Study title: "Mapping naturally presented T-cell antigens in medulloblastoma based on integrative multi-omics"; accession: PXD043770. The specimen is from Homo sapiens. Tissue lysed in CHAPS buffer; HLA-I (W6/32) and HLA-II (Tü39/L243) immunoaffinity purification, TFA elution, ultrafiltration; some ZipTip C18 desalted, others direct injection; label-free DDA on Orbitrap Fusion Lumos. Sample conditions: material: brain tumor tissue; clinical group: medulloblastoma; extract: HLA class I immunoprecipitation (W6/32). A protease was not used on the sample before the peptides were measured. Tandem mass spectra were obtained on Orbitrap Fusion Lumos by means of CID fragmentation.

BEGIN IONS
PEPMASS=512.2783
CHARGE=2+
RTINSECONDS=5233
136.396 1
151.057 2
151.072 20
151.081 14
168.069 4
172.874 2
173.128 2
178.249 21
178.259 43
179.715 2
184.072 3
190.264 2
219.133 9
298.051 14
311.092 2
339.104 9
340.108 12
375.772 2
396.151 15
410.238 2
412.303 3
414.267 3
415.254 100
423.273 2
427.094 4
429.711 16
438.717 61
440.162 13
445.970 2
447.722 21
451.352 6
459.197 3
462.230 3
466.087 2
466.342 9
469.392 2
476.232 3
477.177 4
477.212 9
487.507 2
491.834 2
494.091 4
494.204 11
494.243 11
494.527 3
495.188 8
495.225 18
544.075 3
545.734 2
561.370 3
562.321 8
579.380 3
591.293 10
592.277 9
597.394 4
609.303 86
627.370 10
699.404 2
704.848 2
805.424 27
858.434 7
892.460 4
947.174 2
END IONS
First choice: TVFNFPVSI
Reliability: 95%
Alternatives: -
Formula: C50H74N10O13 | Calculated monoisotopic mass: 1022.5437 Da | Precursor error: -1.6 ppm | Matched intensity: 37% | Backbone bonds with an ion: 4 of 8 | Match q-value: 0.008 | From protein: Dual specificity protein phosphatase 1 (DUSP1, P28562) | Location: 337-345 | Organism: Homo sapiens | Order not fixed by the main ion series: T1-N4, P6-V7
Ions assigned:
173.128  a2
219.133  y2
415.254  y4
462.230  b4
562.321  y5
591.293  b5-H2O
592.277  b5-NH3
609.303  b5
805.424  b7
892.460  b8